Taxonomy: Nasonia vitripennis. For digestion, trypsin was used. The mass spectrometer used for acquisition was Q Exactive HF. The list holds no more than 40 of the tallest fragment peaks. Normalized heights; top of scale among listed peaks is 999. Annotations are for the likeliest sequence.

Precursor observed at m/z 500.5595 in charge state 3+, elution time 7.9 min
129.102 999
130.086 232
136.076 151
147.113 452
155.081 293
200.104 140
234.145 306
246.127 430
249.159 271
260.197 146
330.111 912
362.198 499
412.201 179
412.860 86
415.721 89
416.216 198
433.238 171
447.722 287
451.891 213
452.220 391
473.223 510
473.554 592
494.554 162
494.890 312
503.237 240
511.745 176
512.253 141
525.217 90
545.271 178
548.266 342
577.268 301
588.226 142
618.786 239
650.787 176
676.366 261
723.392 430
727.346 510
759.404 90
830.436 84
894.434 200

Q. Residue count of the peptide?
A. Length: 13 residues.

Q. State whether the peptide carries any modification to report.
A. Modified: yes (oxidation on M3 and oxidation on M7).

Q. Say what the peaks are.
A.
* 129.102 = y(1)-H2O
* 330.111 = b(3)-NH3
* 147.113 = y(1)
* 548.266 = y(5)
* 494.890 = p-NH3(3+)
* 234.145 = y(2)
* 577.268 = y(10)(2+)
* 447.722 = y(8)(2+)
* 676.366 = y(6)
* 503.237 = y(9)-NH3(2+)
* 618.786 = y(11)-CH4SO(2+)
* 130.086 = y(1)-NH3
* 894.434 = y(8)
* 416.216 = y(4)-NH3
* 412.201 = y(7)(2+)
* 545.271 = y(10)-CH4SO(2+)
* 511.745 = y(9)(2+)
* 650.787 = y(11)(2+)
* 433.238 = y(4)
* 494.554 = p-H2O(3+)
* 588.226 = b(5)-H2O
* 200.104 = b(2)
* 525.217 = b(9)-H2O(2+)
* 415.721 = y(8)-CH4SO(2+)
* 830.436 = y(8)-CH4SO

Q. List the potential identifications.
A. QAM(ox)MQAM(ox)KDQASK
Confidence in the match: 98%

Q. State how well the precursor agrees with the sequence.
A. Taking 500.5599 as the calculated m/z, the error equals -0.8 ppm.